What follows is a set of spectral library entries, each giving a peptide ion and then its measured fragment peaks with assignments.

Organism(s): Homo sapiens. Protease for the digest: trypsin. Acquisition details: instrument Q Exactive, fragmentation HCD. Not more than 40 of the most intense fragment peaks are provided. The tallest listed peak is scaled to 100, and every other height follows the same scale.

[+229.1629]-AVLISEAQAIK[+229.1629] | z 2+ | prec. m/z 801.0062
  136.076 | 5
  171.076 | 5
  175.119 | 6
  175.156 | 5
  176.160 | 5
  188.160 | 9
  230.170 | 100 intact tag
  248.181 | 10
  301.207 | 8 b1
  315.260 | 19
  329.239 | 5
  343.254 | 36
  345.197 | 8
  376.276 | 32 y1
  400.275 | 11 b2
  414.292 | 27
  463.308 | 6
  489.360 | 7 y2
  506.319 | 11
  513.360 | 11 b3
  527.377 | 14
  572.322 | 5
  603.403 | 6
  610.375 | 10
  626.446 | 5 b4
  638.356 | 9
  666.349 | 12
  685.414 | 5
  711.450 | 5
  725.395 | 5
  739.419 | 7
  789.509 | 6
  935.540 | 15
  975.573 | 6 y7
  991.511 | 5
  1072.622 | 12
  1258.635 | 5
  1442.801 | 8
  1443.788 | 11
  1444.786 | 13
Confidence: 99%

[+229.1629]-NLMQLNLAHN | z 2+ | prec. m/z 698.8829
  101.072 | 8 Q immonium
  110.072 | 100 H immonium
  138.067 | 5
  153.078 | 16
  156.077 | 13
  181.111 | 5 internal AH-28
  209.104 | 13 internal AH
  228.135 | 6 internal LN
  230.171 | 43 intact tag
  248.182 | 9
  252.110 | 8 y2-18
  253.093 | 10 y2-17
  270.120 | 32 y2
  341.157 | 6 y3
  344.215 | 16 b1
  376.277 | 17
  429.303 | 8 a2
  433.301 | 6
  456.308 | 9
  457.299 | 27 b2
  489.362 | 6
  505.844 | 6
  549.361 | 9
  587.432 | 6
  588.340 | 33 b3
  590.878 | 8
  599.883 | 17
  605.366 | 5
  686.500 | 6
  688.402 | 6 a4
  689.929 | 15
  716.398 | 51 b4
  755.478 | 5
  755.978 | 5
  829.483 | 23 b5
  915.533 | 6 a6
  943.527 | 46 b6
  1028.614 | 5 a7
  1056.612 | 14 b7
  1127.646 | 7 b8
Confidence: 99%

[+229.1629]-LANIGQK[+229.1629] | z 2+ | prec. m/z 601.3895
  110.072 | 5
  173.151 | 4
  175.120 | 11
  176.161 | 5
  188.160 | 10
  230.171 | 100 intact tag
  248.182 | 6
  280.223 | 4
  301.243 | 6
  315.260 | 7 a1
  329.243 | 5
  343.255 | 12 b1
  344.217 | 5
  356.193 | 11 internal ANIG
  361.213 | 6
  373.224 | 4
  376.277 | 20 y1
  414.292 | 8 b2
  500.346 | 4 a3
  507.323 | 5
  528.336 | 16 b3
  544.341 | 17
  561.358 | 13 y3
  592.881 | 4 precursor-17^2
  613.429 | 4 a4
  641.422 | 5 b4
  663.416 | 5
  674.451 | 5
  788.492 | 5 y5
  799.472 | 10
  827.464 | 9
  859.524 | 10 y6
  871.440 | 6
  1027.617 | 4
  1041.568 | 4
  1042.552 | 23
  1043.589 | 15
  1044.635 | 15
  1045.655 | 17
  1217.691 | 4
Confidence: 95%

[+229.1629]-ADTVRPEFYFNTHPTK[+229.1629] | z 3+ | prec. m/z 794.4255
  110.072 | 47 H immonium
  120.081 | 8 F immonium
  136.076 | 4 Y immonium
  230.170 | 39 intact tag
  248.181 | 6
  358.265 | 6 y1-18
  376.276 | 30 y1
  416.234 | 15 b2
  417.250 | 6
  419.261 | 5
  477.324 | 15 y2
  499.776 | 5 b7^2
  574.376 | 100 y3
  616.347 | 5 b4
  640.847 | 4
  711.435 | 5 y4
  755.424 | 10 b5-17
  780.091 | 4
  785.396 | 13 b11^2
  788.430 | 4 precursor-18^3
  788.756 | 11 precursor-17^3
  813.910 | 7
  821.923 | 11
  822.428 | 12
  826.912 | 6 b12-18^2
  827.415 | 7 b12-17^2
  835.925 | 9 b12^2
  890.453 | 11
  904.453 | 9 b13^2
  981.510 | 4
  983.533 | 5
  984.020 | 7
  1105.057 | 4
  1112.560 | 11
  1113.076 | 13
  1642.847 | 10 a12
  1653.832 | 4
  1670.851 | 4 b12
  1779.901 | 4 a13
  1807.897 | 5 b13
Confidence: 99%